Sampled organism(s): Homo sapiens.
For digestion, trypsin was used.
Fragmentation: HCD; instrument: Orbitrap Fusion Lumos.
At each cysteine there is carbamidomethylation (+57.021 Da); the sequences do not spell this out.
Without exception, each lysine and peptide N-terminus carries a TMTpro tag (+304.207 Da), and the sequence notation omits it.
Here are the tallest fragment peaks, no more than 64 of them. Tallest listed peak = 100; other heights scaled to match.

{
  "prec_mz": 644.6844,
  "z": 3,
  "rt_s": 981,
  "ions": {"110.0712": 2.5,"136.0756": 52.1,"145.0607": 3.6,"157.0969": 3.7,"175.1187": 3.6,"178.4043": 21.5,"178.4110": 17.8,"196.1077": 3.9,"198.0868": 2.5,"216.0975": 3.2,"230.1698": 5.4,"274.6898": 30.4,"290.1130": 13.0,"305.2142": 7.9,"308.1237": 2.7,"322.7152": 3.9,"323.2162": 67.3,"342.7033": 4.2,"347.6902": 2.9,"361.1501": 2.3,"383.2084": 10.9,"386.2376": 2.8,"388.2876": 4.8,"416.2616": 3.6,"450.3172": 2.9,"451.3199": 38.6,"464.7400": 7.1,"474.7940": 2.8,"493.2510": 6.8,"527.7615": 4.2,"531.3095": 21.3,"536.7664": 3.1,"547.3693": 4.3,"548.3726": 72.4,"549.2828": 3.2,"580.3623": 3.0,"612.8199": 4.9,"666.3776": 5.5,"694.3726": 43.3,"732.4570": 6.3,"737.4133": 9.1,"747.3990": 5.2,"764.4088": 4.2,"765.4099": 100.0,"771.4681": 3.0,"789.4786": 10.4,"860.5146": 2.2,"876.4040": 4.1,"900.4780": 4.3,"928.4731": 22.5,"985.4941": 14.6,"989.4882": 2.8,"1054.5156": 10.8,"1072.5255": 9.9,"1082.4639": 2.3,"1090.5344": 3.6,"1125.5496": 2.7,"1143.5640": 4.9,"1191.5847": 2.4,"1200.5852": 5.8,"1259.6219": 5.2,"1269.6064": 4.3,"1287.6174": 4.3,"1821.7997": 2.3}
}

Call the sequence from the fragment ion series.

Precursor m/z 644.6844, charge 3+, neutral mass 1931.031 Da.

y ions read from the C-terminal end; the starting point is water plus a proton (19.018):
y1 451.3199: +432.3021 = K(+304.21)
y2 548.3726: +97.0527 = P
y4 732.4570: +184.0844 = a mass that would fit P + S
y5 789.4786: +57.0216 = G
y6 860.5146: +71.0360 = A
The last y ion falls 1071.52 short of MH+, which corresponds to unidentified residues

The b-ion series, read from the N-terminus, with a start of 1.007 (one proton):
b2 531.3095: +530.3022 = a mass that would fit E + P, after taking off the terminal +304.21
b3 694.3726: +163.0631 = Y
b4 765.4099: +71.0373 = A
b5 928.4731: +163.0632 = Y
b6 985.4941: +57.0210 = G
b7 1072.5255: +87.0314 = S
b8 1143.5640: +71.0385 = A
b9 1200.5852: +57.0212 = G
b10 1287.6174: +87.0322 = S
Subtracting water and the last b ion from MH+: 626.41 = unidentified residues

From b 1287.6174, y 548.3726 and the neutral mass: 97.06 = P

Putting the steps together: [gap 530.3022]YAYGSAGSPPK. This is not a full sequence.

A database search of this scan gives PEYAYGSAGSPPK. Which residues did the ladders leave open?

The gap of 530.3022 is (tmtpro)-PE, calculated 530.303.
Total: 1931.029 Da calculated, 1931.031 Da from the precursor.

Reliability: 99%
Assignments: 136.0756 imm. Y | 145.0607 int(GS) | 198.0868 int(GSA-H2O) | 216.0975 int(GSA) | 274.6898 y2(2+) | 290.1130 int(YGS-H2O) | 305.2142 intact tag | 308.1237 int(YGS) | 323.2162 y3(2+) | 386.2376 y5-H2O(2+) | 451.3199 y1 | 531.3095 b2 | 548.3726 y2 | 666.3776 a3 | 694.3726 b3 | 732.4570 y4 | 737.4133 a4 | 747.3990 b4-H2O | 765.4099 b4 | 771.4681 y5-H2O | 789.4786 y5 | 860.5146 y6 | 900.4780 a5 | 928.4731 b5 | 985.4941 b6 | 1054.5156 b7-H2O | 1072.5255 b7 | 1125.5496 b8-H2O | 1143.5640 b8 | 1200.5852 b9 | 1259.6219 a10 | 1269.6064 b10-H2O | 1287.6174 b10